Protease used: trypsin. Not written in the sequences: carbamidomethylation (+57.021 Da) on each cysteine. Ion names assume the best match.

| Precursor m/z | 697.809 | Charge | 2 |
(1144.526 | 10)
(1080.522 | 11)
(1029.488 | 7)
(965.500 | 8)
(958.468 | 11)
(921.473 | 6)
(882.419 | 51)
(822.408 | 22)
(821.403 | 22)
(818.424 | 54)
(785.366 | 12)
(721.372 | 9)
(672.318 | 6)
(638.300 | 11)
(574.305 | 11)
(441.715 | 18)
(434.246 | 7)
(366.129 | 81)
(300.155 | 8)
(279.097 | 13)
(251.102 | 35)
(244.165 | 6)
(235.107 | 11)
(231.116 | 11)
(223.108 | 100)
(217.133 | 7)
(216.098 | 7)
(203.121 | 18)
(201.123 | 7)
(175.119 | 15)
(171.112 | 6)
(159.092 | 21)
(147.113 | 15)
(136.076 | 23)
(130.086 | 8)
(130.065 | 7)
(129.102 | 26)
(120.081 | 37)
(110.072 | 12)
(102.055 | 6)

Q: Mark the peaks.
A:
* 147.113 = y1 +K
* 434.246 = y4 +GMV
* 638.300 = y6 +GM(+15.99)
* 785.366 = y7 +F
* 882.419 = y8 +P
* 441.715 = y8(2+)
* 1029.488 = y9 +F
* 1144.526 = y10 +D
* 251.102 = b2 +SY
* 366.129 = b3 +D
* 129.102 = y1-H2O
* 130.086 = y1-NH3
* 574.305 = y6-CH4SO
* 721.372 = y7-CH4SO
* 818.424 = y8-CH4SO
* 1080.522 = y10-CH4SO
* 223.108 = a2
* 203.121 = MV-CO internal
* 231.116 = MV internal
* 279.097 = YD internal
* 120.081 = imm F
* 136.076 = imm Y

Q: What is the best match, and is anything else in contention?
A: SYDFPFGM(+15.99)GMVK
Probability: 0.95
Other possibilities: SYDFPFGMGM(+15.99)VK 0.05
These differ only in where the modification sits.

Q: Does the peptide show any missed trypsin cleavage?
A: No missed sites.

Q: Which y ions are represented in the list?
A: y1, y4, y6, y7, y8, y9 and y10.

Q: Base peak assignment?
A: m/z 223.108 = a2; the first 2 residues (SY), charge 1+, minus CO.